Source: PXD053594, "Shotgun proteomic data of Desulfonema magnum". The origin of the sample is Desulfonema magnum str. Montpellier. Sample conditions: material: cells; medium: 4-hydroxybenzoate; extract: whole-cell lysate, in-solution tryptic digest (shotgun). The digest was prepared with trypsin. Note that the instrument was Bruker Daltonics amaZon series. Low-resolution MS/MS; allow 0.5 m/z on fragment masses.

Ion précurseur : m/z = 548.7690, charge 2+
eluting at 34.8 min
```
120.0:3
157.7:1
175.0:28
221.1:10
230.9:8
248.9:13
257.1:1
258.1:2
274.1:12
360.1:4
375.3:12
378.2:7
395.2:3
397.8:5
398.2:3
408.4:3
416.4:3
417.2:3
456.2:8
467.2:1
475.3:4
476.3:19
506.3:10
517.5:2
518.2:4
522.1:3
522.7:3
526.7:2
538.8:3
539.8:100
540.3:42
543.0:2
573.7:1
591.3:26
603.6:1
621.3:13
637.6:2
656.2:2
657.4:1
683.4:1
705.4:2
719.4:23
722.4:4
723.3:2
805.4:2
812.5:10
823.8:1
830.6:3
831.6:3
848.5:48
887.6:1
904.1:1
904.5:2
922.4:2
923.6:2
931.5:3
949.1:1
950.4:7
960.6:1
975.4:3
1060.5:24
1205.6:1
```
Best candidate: FTEQDTTVR
Chance of being right: 99%
Modified residues: none; Theoretical neutral mass: 1095.5197 Da; Bond coverage: 8 of 8; From protein: ATP synthase subunit beta (atpD, A0A975BXK7); Taxon: Desulfonema magnum; Observed mass: 1095.523 Da; Residues the ladder does not order: none
Peak assignments:
539.8 p-H2O^2+
848.5 y7
175.0 y1
591.3 y5
719.4 y6
476.3 y4
621.3 b5
274.1 y2
375.3 y3
221.1 a2
506.3 b4
378.2 b3
360.1 b3-H2O
475.3 y8^2+
722.4 b6
931.5 y8-H2O
805.4 b7-H2O
723.3 b6 iso1